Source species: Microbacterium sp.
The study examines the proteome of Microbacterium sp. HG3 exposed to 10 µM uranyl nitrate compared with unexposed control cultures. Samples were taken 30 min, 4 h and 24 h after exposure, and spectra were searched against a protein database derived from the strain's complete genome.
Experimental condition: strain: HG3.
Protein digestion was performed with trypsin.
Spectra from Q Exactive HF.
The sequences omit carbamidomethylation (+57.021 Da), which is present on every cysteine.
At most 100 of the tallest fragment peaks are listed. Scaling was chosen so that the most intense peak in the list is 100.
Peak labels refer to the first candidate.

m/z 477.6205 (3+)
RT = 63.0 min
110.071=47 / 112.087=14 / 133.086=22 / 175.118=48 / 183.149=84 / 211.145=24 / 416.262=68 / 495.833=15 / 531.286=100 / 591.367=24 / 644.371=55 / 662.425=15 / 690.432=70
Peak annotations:
y1: 175.118
y4: 416.262
y5: 531.286
y6: 644.371
b6: 591.367
b7: 690.432
int(PL-CO): 183.149
int(PL): 211.145
imm(H): 110.071
imm(R-NH3): 112.087
Peptide matches:
1. LLHAVGVPLDALGR 90%
Elemental formula: C65H111N19O17
Precursor mass error: -0.6 ppm
Share of listed intensity explained: 91%
Bonds covered: 6 of 13